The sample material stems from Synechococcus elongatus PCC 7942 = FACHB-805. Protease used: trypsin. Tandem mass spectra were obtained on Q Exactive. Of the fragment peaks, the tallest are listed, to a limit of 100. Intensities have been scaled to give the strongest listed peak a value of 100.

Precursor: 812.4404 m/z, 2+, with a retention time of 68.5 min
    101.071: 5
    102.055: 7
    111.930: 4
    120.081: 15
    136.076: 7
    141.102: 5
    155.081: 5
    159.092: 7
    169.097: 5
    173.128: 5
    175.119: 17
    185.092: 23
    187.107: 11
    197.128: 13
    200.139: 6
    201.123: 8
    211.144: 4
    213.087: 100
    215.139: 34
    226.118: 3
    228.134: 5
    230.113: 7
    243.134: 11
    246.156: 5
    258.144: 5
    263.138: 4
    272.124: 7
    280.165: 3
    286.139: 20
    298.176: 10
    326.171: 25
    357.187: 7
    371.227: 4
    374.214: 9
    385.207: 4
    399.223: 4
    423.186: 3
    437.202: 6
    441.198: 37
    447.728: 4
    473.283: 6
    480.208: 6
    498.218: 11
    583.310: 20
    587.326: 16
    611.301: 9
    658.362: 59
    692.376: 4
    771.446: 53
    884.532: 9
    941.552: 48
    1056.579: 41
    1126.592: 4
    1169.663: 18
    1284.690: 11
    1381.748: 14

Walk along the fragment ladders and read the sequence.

A neutral mass of 1622.866 Da follows from the precursor at m/z 812.4404 with charge 2+.

For the y series, read from the C-terminus and start from water plus a proton (19.018):
y1 175.119: +156.101 = R
y2 246.156: +71.037 = A
y3 374.214: +128.058 = Q
y4 473.283: +99.069 = V
y5 587.326: +114.043 = N
y6 658.362: +71.036 = A
y7 771.446: +113.084 = L/I
y8 884.532: +113.086 = L/I
y9 941.552: +57.020 = G
y10 1056.579: +115.027 = D
y11 1169.663: +113.084 = L/I
y12 1284.690: +115.027 = D
y13 1381.748: +97.058 = P
Spacing between the final y ion and MH+: 242.13 = perhaps E + L/I, or K + N (order unknown)

So far the sequence reads {242.13}PDLDGLLANVQAR, with masses in place of the unread parts. L is written for L/I.

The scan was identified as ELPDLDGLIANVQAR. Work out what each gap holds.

242.13 = EL (calculated 242.127)
Peptide mass: 1622.863 Da (calculated).

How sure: confident, 99%
Matched peaks:
213.087	internal-PD
658.362	y6
771.446	y7
941.552	y9
1056.579	y10
441.198	internal-PDLD
215.139	a2
326.171	internal-LPD
185.092	internal-PD-CO
286.139	internal-LDG
1169.663	y11
175.119	y1
587.326	y5
1381.748	y13
1284.690	y12
498.218	internal-PDLDG
243.134	b2
884.532	y8
611.301	internal-PDLDGL
374.214	y3
102.055	a1
357.187	y3-NH3
200.139	internal-VQ-CO
473.283	y4
437.202	b4-H2O
101.071	Imm-Q
228.134	internal-VQ
246.156	y2
211.144	internal-LP
399.223	internal-LDGL